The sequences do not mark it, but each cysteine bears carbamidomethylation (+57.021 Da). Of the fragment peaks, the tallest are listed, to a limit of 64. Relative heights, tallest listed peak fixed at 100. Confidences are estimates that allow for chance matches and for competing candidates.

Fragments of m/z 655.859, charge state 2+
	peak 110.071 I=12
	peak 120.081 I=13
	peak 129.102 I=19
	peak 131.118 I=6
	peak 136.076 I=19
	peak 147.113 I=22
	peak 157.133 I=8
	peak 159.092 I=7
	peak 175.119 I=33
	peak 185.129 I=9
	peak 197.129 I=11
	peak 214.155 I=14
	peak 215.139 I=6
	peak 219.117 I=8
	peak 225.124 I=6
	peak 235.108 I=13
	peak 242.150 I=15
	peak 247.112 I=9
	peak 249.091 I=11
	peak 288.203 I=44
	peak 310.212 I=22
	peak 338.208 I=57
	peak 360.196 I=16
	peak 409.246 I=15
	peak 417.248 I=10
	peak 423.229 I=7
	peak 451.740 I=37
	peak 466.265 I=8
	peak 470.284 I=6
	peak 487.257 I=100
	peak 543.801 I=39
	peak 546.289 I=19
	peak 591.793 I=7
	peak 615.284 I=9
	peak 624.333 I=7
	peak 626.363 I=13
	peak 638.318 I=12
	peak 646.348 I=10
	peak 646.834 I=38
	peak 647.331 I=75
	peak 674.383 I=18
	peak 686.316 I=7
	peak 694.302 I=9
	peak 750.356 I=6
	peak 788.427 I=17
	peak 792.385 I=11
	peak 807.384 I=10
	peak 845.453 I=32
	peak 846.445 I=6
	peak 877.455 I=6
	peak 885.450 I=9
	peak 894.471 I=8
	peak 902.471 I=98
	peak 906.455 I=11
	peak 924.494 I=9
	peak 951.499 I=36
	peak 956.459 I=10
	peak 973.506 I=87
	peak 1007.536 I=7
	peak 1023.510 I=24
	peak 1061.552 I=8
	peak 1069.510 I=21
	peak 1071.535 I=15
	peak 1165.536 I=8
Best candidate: (-17.03)-QLIAGGNKEELR - confident
Formula: C56H95N17O19
Monoisotopic mass: 1309.6990 Da
Matched intensity: 58%
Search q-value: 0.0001
From protein: Phosphopentomutase (Pgm2, Q7TSV4)
Observed mass: 1309.703 Da
Peaks accounted for:
157.133,IA-CO internal
175.119,y1+
185.129,IA internal
197.129,a2+
225.124,b2+
242.150,IAG internal
288.203,y2+
310.212,a3+
338.208,b3+
409.246,b4+
417.248,y3+
423.229,y7++
451.740,y8++
466.265,b5+
487.257,y9++
543.801,y10++
546.289,y4+
674.383,y5+
788.427,y6+
845.453,y7+
885.450,y8-NH3+
894.471,b9+
902.471,y8+
973.506,y9+
1023.510,b10+

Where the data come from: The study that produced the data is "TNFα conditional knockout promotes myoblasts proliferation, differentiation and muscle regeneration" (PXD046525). Origin (species): Mus musculus. Sample conditions: material: primary myoblasts; genotype: floxed control (Tnf flox); time: 2 days differentiation; extract: cytoplasmic protein fraction. Digested with trypsin. Spectra from Orbitrap Exploris 480, fragmentation method HCD.